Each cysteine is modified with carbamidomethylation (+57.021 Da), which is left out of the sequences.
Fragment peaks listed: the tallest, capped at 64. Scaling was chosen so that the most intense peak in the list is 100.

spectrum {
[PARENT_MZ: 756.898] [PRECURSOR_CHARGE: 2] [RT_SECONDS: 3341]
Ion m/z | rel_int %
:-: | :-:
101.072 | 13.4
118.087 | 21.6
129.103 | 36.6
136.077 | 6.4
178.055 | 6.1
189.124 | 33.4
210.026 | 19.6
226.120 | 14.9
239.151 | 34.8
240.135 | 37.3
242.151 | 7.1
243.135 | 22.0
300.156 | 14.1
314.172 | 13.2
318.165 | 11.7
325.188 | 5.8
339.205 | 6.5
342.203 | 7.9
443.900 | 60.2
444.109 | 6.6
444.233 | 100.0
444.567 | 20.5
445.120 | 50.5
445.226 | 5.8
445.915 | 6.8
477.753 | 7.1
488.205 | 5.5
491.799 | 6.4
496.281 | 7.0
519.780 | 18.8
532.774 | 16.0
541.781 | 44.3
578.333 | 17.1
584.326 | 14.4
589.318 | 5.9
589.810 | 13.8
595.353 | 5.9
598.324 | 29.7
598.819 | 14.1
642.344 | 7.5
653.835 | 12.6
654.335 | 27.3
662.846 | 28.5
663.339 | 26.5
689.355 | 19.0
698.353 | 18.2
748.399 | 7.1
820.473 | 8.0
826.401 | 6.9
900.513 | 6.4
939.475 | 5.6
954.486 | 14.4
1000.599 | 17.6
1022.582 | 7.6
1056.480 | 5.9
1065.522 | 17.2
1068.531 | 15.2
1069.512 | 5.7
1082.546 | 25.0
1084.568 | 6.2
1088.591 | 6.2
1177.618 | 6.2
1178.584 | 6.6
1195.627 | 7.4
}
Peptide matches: {"QKPQITEEQLEAV": "high"}
Modified residues: none; Molecular formula: C65H109N17O24; Matched intensity: 52%; Backbone bonds with an ion: 6 of 12; Protein match: Alpha-fetoprotein (AFP, P02771); Protein positions: 559-571; Protein's organism: Homo sapiens; Peptide ends: one end was not made by the enzyme
Explained peaks:
m/z 118.087: y1 +V
m/z 189.124: y2 +A
m/z 318.165: y3 +E
m/z 595.353: b5
m/z 954.486: b8 +TEE
m/z 477.753: b8(2+)
m/z 1082.546: b9 +Q
m/z 541.781: b9(2+)
m/z 1195.627: b10 +L
m/z 598.324: b10(2+)
m/z 662.846: b11(2+) +E
m/z 698.353: b12(2+) +A
m/z 300.156: y3-H2O
m/z 239.151: b2-H2O
m/z 240.135: b2-NH3
m/z 578.333: b5-NH3
m/z 1065.522: b9-NH3
m/z 532.774: b9-H2O(2+)
m/z 1177.618: b10-H2O
m/z 1178.584: b10-NH3
m/z 589.318: b10-H2O(2+)
m/z 589.810: b10-NH3(2+)
m/z 653.835: b11-H2O(2+)
m/z 654.335: b11-NH3(2+)
m/z 689.355: b12-H2O(2+)
m/z 101.072: a1
m/z 748.399: prec-NH3(2+)
m/z 226.120: internal-PQ
m/z 242.151: internal-QI
m/z 243.135: internal-LE
m/z 314.172: internal-LEA
m/z 339.205: internal-PQI

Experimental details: This one is from Homo sapiens. Protease: trypsin. Instrument: Q Exactive; fragmentation: HCD.